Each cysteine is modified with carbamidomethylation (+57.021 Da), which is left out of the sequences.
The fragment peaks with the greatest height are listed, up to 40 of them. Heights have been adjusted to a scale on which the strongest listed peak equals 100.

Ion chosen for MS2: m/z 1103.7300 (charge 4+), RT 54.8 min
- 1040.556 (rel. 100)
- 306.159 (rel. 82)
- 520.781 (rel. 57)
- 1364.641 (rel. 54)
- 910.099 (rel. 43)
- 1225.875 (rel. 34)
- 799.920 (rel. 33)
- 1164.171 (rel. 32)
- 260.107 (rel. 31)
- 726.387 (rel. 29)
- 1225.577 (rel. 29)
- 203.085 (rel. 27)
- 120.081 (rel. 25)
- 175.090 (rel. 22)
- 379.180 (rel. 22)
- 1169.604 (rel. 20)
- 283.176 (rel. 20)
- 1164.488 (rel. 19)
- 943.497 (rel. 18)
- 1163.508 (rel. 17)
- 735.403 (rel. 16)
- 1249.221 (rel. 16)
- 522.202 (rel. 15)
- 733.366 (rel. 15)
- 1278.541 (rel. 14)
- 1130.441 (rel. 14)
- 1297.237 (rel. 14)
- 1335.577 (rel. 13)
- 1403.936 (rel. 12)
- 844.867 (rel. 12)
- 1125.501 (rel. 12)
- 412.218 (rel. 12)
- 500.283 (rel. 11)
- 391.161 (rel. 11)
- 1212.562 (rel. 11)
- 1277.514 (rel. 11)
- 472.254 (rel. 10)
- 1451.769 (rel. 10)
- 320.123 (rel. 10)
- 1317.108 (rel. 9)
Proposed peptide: MAGFDGSAWDEEEEEPPDHQYYNDFPGKEPPLGGVVDMR at M+1, probability 90%
Calculated monoisotopic mass: 4409.8794 Da | Backbone bonds with an ion: 14 of 38 | From protein: SHC-transforming protein 1 (SHC1, P29353) | Location: 329-367 | Species: Homo sapiens
Fragment matches:
- immonium F, 120.081
- a2, 175.090
- b2, 203.085
- b3, 260.107
- internal-PGK, 283.176
- y2, 306.159
- internal-GFD, 320.123
- internal-AGFD, 391.161
- internal-PGKE, 412.218
- y9^2+, 472.254
- y10^2+, 520.781
- b5, 522.202
- y14^2+, 726.387
- y7, 733.366
- y15^2+, 799.920
- y24^3+, 910.099
- y9, 943.497
- y10, 1040.556
- y30^3+, 1163.508
- y11, 1169.604
- y32^3+, 1249.221
- y34^3+, 1297.237
- y35^3+, 1335.577
- y24^2+, 1364.641
- y14, 1451.769

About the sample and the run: Sample source (organism): Homo sapiens. Enzyme: trypsin. The technique used to fragment the peptides was HCD.